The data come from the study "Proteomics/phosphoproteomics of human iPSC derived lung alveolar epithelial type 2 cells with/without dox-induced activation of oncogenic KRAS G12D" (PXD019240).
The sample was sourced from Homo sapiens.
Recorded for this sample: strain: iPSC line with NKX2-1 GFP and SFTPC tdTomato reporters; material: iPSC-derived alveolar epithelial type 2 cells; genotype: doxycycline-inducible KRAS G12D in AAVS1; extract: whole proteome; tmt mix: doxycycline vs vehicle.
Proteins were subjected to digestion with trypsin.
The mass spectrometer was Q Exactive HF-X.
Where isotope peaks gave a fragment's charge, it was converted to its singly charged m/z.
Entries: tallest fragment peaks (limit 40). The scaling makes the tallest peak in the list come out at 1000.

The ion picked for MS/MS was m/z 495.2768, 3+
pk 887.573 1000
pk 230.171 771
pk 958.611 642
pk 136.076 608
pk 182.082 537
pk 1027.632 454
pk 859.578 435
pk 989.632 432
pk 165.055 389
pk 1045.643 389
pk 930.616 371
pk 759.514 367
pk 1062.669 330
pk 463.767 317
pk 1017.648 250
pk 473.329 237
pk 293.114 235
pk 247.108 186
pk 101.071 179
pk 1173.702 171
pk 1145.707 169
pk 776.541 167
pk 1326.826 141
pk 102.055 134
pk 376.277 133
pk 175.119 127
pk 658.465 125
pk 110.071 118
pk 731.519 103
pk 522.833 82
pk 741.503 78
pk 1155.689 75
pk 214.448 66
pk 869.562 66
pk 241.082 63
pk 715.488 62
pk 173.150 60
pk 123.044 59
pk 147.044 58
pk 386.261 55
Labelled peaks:
  182.08 y1
  658.47 b2
  759.51 b3
  887.57 b4
  958.61 b5
  1045.64 b6
  1173.70 b7
  293.11 y2-H2O
  741.50 b3-H2O
  869.56 b4-H2O
  1027.63 b6-H2O
  1155.69 b7-H2O
  731.52 a3
  859.58 a4
  930.62 a5
  1017.65 a6
  1145.71 a7
  101.07 imm Q
  102.06 imm E
  136.08 imm Y
  230.17 intact tag
Likeliest peptide: [+229.1629]-K[+229.1629]ATQASQEY
Confidence: 99%
PTMs: a TMT 6/10/11-plex tag on the N-terminus and a TMT 6/10/11-plex tag on K1
Elemental formula: C59[13C]8H108N14[15N]2O21
Calculated monoisotopic mass: 1482.8084 Da
Explained intensity: 70%
Taxon: Homo sapiens
Neutral mass: 1482.809 Da
Order not shown by the fragments: K1-A2